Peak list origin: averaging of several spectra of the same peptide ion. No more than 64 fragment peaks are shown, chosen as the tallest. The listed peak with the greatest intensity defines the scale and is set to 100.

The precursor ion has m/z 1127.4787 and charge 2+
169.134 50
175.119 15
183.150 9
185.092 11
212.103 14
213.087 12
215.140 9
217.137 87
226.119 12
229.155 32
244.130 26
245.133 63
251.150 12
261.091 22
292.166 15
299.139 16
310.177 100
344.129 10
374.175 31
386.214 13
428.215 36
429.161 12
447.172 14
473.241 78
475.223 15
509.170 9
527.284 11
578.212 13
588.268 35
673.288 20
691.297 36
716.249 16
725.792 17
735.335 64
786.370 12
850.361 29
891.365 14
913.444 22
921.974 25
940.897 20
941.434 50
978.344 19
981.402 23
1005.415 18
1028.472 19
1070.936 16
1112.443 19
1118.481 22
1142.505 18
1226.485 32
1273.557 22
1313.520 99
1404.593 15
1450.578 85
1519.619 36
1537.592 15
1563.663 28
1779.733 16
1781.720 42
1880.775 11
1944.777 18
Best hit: IMETTDLHSNMMDFDYYK, secure, 99%
Modifications: none | Formula: C98H144N22O33S3 | Theoretical neutral mass: 2252.9428 Da | From protein: 2',3'-cyclic-nucleotide 2'-phosphodiesterase/3'-nucleotidase (cpdB, P08331) | Location: 26-43
Fragment matches:
169.134 50 unknown
175.119 15 unknown
183.150 9 unknown
185.092 11 unknown
212.103 14 unknown
213.087 12 unknown
215.140 9 unknown
217.137 87 a2
226.119 12 unknown
229.155 32 unknown
244.130 26 unknown
245.133 63 b2
251.150 12 internal LH
261.091 22 internal ME
292.166 15 y2-H2O
299.139 16 unknown
310.177 100 y2
344.129 10 unknown
374.175 31 b3
386.214 13 unknown
428.215 36 unknown
429.161 12 unknown
447.172 14 internal ETTD
473.241 78 y3
475.223 15 b4
509.170 9 internal MDFD
527.284 11 unknown
578.212 13 unknown
588.268 35 y4
673.288 20 b6-H2O
691.297 36 b6
716.249 16 unknown
725.792 17 y11²⁺
735.335 64 y5
786.370 12 b7-H2O
850.361 29 y6
891.365 14 b15²⁺
913.444 22 a8
921.974 25 unknown
940.897 20 y15²⁺
941.434 50 b8
978.344 19 unknown
981.402 23 y7
1005.415 18 y16²⁺
1028.472 19 b9
1070.936 16 y17²⁺
1112.443 19 y8
1118.481 22 parent-H2O²⁺
1142.505 18 b10
1226.485 32 y9
1273.557 22 b11
1313.520 99 y10
1404.593 15 b12
1450.578 85 y11
1519.619 36 b13
1537.592 15 unknown
1563.663 28 y12
1779.733 16 y14
1781.720 42 b15
1880.775 11 y15
1944.777 18 b16

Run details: The sample under study is from Escherichia coli. Dissociation method: HCD.